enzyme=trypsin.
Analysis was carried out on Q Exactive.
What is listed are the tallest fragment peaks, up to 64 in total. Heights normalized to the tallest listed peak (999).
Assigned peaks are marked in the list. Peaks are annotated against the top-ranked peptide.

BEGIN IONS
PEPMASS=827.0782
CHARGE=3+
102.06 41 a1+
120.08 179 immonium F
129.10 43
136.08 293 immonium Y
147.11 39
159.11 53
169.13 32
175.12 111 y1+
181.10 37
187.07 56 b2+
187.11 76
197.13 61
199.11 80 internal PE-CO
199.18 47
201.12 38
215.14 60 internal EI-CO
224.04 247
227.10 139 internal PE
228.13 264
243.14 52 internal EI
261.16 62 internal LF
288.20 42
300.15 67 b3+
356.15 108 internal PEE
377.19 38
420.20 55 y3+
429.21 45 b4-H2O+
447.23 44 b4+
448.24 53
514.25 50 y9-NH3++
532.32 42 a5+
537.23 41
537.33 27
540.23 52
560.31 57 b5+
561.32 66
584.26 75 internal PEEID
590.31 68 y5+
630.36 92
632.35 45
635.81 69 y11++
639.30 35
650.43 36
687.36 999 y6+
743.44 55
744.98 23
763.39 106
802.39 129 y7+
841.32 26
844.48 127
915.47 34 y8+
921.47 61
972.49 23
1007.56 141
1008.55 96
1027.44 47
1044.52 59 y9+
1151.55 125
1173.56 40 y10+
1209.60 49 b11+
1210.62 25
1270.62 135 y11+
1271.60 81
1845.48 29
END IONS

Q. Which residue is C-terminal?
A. That is arginine (R).

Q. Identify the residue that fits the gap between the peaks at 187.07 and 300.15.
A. The gap equals 113.08 and corresponds to leucine or isoleucine (L/I), which has a residue mass of 113.08.

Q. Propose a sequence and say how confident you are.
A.
1. EGLFLIGTTNYPEEIDPGLMNR: confident

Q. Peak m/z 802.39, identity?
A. The peak at m/z 802.39 comes from y7+, that is, the last 7 residues (DPGLMNR), charge 1+.

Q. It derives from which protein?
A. Uncharacterized ATPase YjoB (yjoB, O34703), residues 304 to 325.

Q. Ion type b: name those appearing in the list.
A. b2, b3, b4, b5 and b11.

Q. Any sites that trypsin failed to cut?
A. Count: 0.